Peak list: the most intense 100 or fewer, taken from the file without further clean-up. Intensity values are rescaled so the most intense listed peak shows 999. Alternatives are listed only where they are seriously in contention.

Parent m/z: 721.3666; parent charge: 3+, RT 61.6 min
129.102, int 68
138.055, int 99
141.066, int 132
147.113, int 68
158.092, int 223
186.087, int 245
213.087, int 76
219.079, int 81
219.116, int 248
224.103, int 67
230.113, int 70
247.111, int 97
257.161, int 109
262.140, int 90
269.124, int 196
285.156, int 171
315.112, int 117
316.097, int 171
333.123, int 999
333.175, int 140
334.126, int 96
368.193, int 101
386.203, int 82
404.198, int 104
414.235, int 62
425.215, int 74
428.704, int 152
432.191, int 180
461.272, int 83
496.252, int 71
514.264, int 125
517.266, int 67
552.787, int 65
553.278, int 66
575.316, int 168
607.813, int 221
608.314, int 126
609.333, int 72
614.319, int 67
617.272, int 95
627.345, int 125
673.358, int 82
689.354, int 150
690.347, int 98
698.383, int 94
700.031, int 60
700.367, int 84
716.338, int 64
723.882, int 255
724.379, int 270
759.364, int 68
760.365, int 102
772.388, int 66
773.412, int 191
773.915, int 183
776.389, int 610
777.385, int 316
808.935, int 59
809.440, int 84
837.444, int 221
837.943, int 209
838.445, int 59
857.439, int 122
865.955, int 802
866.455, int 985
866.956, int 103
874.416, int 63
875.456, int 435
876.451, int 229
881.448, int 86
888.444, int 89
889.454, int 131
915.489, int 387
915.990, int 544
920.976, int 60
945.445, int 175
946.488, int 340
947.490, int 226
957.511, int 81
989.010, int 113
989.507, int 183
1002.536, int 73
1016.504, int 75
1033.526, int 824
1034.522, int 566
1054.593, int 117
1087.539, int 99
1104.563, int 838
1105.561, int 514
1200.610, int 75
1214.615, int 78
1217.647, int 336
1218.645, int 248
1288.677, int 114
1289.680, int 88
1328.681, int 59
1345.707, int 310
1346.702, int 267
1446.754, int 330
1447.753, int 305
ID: NAM(ox)VGGAVTGALASAVSNNKADK, almost certain
Mods: oxidation on M3
Formula: C88H152N28O33S
Theoretical neutral mass: 2161.0797 Da
Error: -0.8 ppm
Backbone bonds with an ion: 21 of 22
Organism: Pisum sativum
Neutral mass: 2161.078 Da
Order not shown by the fragments: N1-A2
Peak identities:
y1 147.113
y2 262.140
y3 333.175
y4 461.272
y5 575.316
y6 689.354
y7 776.389
y8 875.456
y9 946.488
y10 1033.526
y10++ 517.266
y11 1104.563
y11++ 552.787
y12 1217.647
y12++ 609.333
y13 1288.677
y14 1345.707
y14++ 673.358
y15 1446.754
y15++ 723.882
y16++ 773.412
y17++ 808.935
y18++ 837.444
y19++ 865.955
y20++ 915.489
y21++ 989.010
b2 186.087
b3 333.123
b4 432.191
b7 617.272
b8 716.338
b10 874.416
b11 945.445
y1-H2O 129.102
y7-NH3 759.364
y8-H2O 857.439
y10-NH3 1016.504
y11-NH3 1087.539
y12-NH3 1200.610
y14-NH3 1328.681
b3-CH4SO 269.124
b3-H2O 315.112
b3-NH3 316.097
b4-CH4SO 368.193
b5-CH4SO 425.215
b11-CH4SO 881.448
a2 158.092
a4 404.198
precursor-CH4SO+++ 700.031
int. AM(ox) 219.079
int. M(ox)V-CO 219.116
int. TGA 230.113
int. M(ox)V 247.111
int. VGGA 285.156
b3 isotope 334.126
precursor-CH4SO+++ isotope 700.367
y15++ isotope 724.379
y16++ isotope 773.915
y17++ isotope 809.440
y18++ isotope 837.943
y18++ 2nd isotope 838.445
y19++ isotope 866.455
y19++ 2nd isotope 866.956
y20++ isotope 915.990
y9 isotope 947.490
y21++ isotope 989.507
y10 isotope 1034.522
y11 isotope 1105.561
y12 isotope 1218.645
y13 isotope 1289.680
y14 isotope 1346.702
y15 isotope 1447.753

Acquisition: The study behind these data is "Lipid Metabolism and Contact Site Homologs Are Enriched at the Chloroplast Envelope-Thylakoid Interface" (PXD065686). Organism of origin: Lathyrus oleraceus. Recorded for this sample: material: chloroplast membrane fraction; extract: sucrose gradient membrane fraction, in-gel tryptic digest. Enzymatic digestion was performed using trypsin. Measurements were performed with Orbitrap Eclipse as the instrument.